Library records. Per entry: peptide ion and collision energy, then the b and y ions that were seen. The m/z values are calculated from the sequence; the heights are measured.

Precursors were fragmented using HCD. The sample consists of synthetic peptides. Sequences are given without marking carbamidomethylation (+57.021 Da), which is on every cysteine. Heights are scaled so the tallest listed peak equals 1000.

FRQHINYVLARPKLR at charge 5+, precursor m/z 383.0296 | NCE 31
175.119 ... 100 <y1>
257.179 ... 10 <y4^2>
285.151 ... 60 <b4^2>
288.203 ... 10 <y2>
304.177 ... 10 <b2>
335.230 ... 20 <y5^2>
341.693 ... 90 <b5^2>
370.748 ... 310 <y6^2>
398.714 ... 720 <b6^2>
427.290 ... 1000 <y7^2>
476.824 ... 50 <y8^2>
480.246 ... 160 <b7^2>
513.351 ... 120 <y4>
569.294 ... 190 <b4>
682.378 ... 30 <b5>
796.421 ... 30 <b6>

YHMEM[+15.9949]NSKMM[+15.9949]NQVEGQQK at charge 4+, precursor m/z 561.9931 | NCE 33
147.113 ... 90 <y1>
275.171 ... 100 <y2>
301.130 ... 410 <b2>
354.628 ... 40 <b5^2>
403.230 ... 30 <y3>
432.170 ... 130 <b3>
460.251 ... 370 <y4>
477.184 ... 90 <b11^3>
519.213 ... 40 <b8^2>
519.870 ... 70 <b12^3>
561.213 ... 140 <b4>
584.733 ... 40 <b9^2>
589.294 ... 1000 <y5>
658.251 ... 110 <b10^2>
688.362 ... 330 <y6>
708.248 ... 60 <b5>
715.272 ... 150 <b11^2>
779.301 ... 60 <b12^2>
822.291 ... 40 <b6>
909.323 ... 30 <b7>
1037.418 ... 60 <b8>

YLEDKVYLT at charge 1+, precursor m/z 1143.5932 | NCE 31
277.155 ... 440 <b2>
406.197 ... 160 <b3>
521.224 ... 300 <b4>
623.376 ... 50 <y5>
649.319 ... 390 <b5>
738.403 ... 40 <y6>
748.388 ... 1000 <b6>
911.451 ... 440 <b7>
1024.535 ... 220 <b8>

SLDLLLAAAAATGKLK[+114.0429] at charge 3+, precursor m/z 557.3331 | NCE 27
201.123 ... 560 <b2>
261.156 ... 200 <y1>
316.150 ... 580 <b3>
330.706 ... 100 <y5^2>
366.224 ... 70 <y6^2>
374.240 ... 150 <y2>
401.743 ... 30 <y7^2>
429.234 ... 240 <b4>
437.261 ... 50 <y8^2>
472.780 ... 40 <y9^2>
502.335 ... 110 <y3>
508.298 ... 70 <y10^2>
542.318 ... 200 <b5>
559.356 ... 790 <y4>
564.840 ... 150 <y11^2>
621.382 ... 130 <y12^2>
655.403 ... 90 <b6>
660.404 ... 1000 <y5>
677.924 ... 60 <y13^2>
726.440 ... 290 <b7>
731.441 ... 850 <y6>
735.438 ... 220 <y14^2>
797.477 ... 200 <b8>
802.478 ... 530 <y7>
868.514 ... 180 <b9>
873.515 ... 300 <y8>
939.551 ... 70 <b10>
944.552 ... 220 <y9>
1010.588 ... 20 <b11>
1015.589 ... 170 <y10>
1128.674 ... 40 <y11>

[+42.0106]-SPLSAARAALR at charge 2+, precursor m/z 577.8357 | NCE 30
175.119 ... 1000 <y1>
227.103 ... 220 <b2>
288.203 ... 60 <y2>
340.187 ... 150 <b3>
359.240 ... 50 <y3>
364.730 ... 80 <y7^2>
408.246 ... 60 <y8^2>
427.219 ... 60 <b4>
430.277 ... 140 <y4>
513.314 ... 690 <y10^2>
725.394 ... 70 <b7>
728.453 ... 40 <y7>
815.485 ... 60 <y8>
867.468 ... 130 <b9>
980.552 ... 640 <b10>

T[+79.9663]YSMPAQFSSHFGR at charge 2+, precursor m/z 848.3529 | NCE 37
175.119 ... 70 <y1>
232.140 ... 90 <y2>
345.085 ... 60 <b2>
379.209 ... 80 <y3>
432.117 ... 30 <b3>
516.268 ... 70 <y4>
518.752 ... 20 <y9^2>
567.278 ... 120 <y10^2>
603.300 ... 70 <y5>
690.332 ... 220 <y6>
837.400 ... 290 <y7>
965.459 ... 160 <y8>
1036.496 ... 170 <y9>
1133.549 ... 1000 <y10>
1264.589 ... 150 <y11>
1351.621 ... 50 <y12>

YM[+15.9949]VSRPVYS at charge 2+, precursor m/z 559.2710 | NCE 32
106.050 ... 130 <y1>
269.113 ... 150 <y2>
311.106 ... 280 <b2>
327.157 ... 30 <b5^2>
375.684 ... 30 <b6^2>
410.174 ... 30 <b3>
425.218 ... 70 <b7^2>
465.234 ... 50 <y4>
477.739 ... 20 <y8^2>
506.750 ... 10 <b8^2>
621.336 ... 70 <y5>
653.308 ... 60 <b5>
708.367 ... 430 <y6>
807.436 ... 1000 <y7>
849.429 ... 180 <b7>
954.471 ... 120 <y8>
1012.492 ... 20 <b8>

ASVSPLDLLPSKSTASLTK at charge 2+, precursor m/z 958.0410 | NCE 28
147.113 ... 30 <y1>
159.076 ... 20 <b2>
248.160 ... 70 <y2>
258.145 ... 20 <b3>
345.177 ... 100 <b4>
361.245 ... 20 <y3>
442.230 ... 20 <b5>
448.277 ... 40 <y4>
510.290 ... 30 <y10^2>
519.314 ... 40 <y5>
555.314 ... 20 <b6>
620.361 ... 20 <y6>
623.374 ... 30 <y12^2>
670.341 ... 30 <b7>
680.888 ... 30 <y13^2>
707.393 ... 70 <y7>
737.430 ... 20 <y14^2>
783.425 ... 70 <b8>
785.956 ... 650 <y15^2>
829.472 ... 350 <y16^2>
835.488 ... 20 <y8>
879.006 ... 110 <y17^2>
896.509 ... 70 <b9>
922.520 ... 70 <y9>
1019.573 ... 1000 <y10>
1132.657 ... 240 <y11>
1245.741 ... 120 <y12>
1360.768 ... 160 <y13>
1467.805 ... 20 <b15>
1473.852 ... 30 <y14>
1570.905 ... 260 <y15>
1657.937 ... 50 <y16>
1667.921 ... 20 <b17>

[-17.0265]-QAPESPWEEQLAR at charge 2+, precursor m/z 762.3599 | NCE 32
175.119 ... 230 <y1>
246.156 ... 150 <y2>
280.129 ... 160 <b3>
359.240 ... 90 <y3>
409.172 ... 60 <b4>
466.235 ... 20 <y7^2>
487.299 ... 140 <y4>
496.204 ... 50 <b5>
514.762 ... 270 <y8^2>
558.278 ... 90 <y9^2>
616.341 ... 260 <y5>
671.325 ... 70 <y11^2>
745.384 ... 380 <y6>
931.463 ... 220 <y7>
1028.516 ... 1000 <y8>
1115.548 ... 210 <y9>
1244.591 ... 50 <y10>

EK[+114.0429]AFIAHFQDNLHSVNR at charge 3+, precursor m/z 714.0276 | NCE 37
175.119 ... 310 <y1>
289.162 ... 180 <y2>
306.664 ... 190 <y5^2>
372.188 ... 200 <b2>
388.230 ... 180 <y3>
443.225 ... 130 <b3>
475.262 ... 930 <y4>
612.321 ... 860 <y5>
615.305 ... 190 <y10^2>
683.834 ... 470 <y11^2>
719.353 ... 220 <y12^2>
725.405 ... 280 <y6>
775.895 ... 70 <y13^2>
839.448 ... 670 <y7>
849.429 ... 80 <y14^2>
884.948 ... 130 <y15^2>
954.475 ... 540 <y8>
1082.534 ... 810 <y9>
1229.602 ... 1000 <y10>
1366.661 ... 290 <y11>
1437.698 ... 210 <y12>

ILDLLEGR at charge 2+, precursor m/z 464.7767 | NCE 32
175.119 ... 40 <y1>
227.175 ... 140 <b2>
232.140 ... 150 <y2>
342.202 ... 180 <b3>
361.183 ... 100 <y3>
455.286 ... 10 <b4>
474.267 ... 190 <y4>
587.351 ... 330 <y5>
702.378 ... 1000 <y6>
815.462 ... 280 <y7>

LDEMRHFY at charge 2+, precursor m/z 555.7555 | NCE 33
182.081 ... 730 <y1>
229.118 ... 390 <b2>
329.150 ... 280 <y2>
358.161 ... 130 <b3>
377.179 ... 60 <y5^2>
391.684 ... 260 <b6^2>
441.700 ... 290 <y6^2>
465.219 ... 220 <b7^2>
466.208 ... 120 <y3>
499.213 ... 350 <y7^2>
622.310 ... 190 <y4>
645.302 ... 440 <b5>
753.350 ... 470 <y5>
782.361 ... 920 <b6>
882.393 ... 580 <y6>
929.430 ... 60 <b7>
997.420 ... 1000 <y7>

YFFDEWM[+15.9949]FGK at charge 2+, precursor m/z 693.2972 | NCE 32
147.113 ... 40 <y1>
204.134 ... 170 <y2>
311.139 ... 560 <b2>
351.203 ... 330 <y3>
498.238 ... 250 <y4>
684.317 ... 320 <y5>
813.360 ... 260 <y6>
928.387 ... 560 <y7>
1075.455 ... 1000 <y8>
1222.524 ... 190 <y9>

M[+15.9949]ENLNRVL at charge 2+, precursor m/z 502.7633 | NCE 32
132.102 ... 110 <y1>
231.170 ... 50 <y2>
277.085 ... 260 <b2>
387.271 ... 150 <y3>
387.682 ... 260 <b6^2>
391.128 ... 170 <b3>
437.216 ... 30 <b7^2>
501.314 ... 590 <y4>
504.212 ... 40 <b4>
614.398 ... 540 <y5>
728.441 ... 1000 <y6>
774.356 ... 70 <b6>
857.484 ... 330 <y7>
873.425 ... 40 <b7>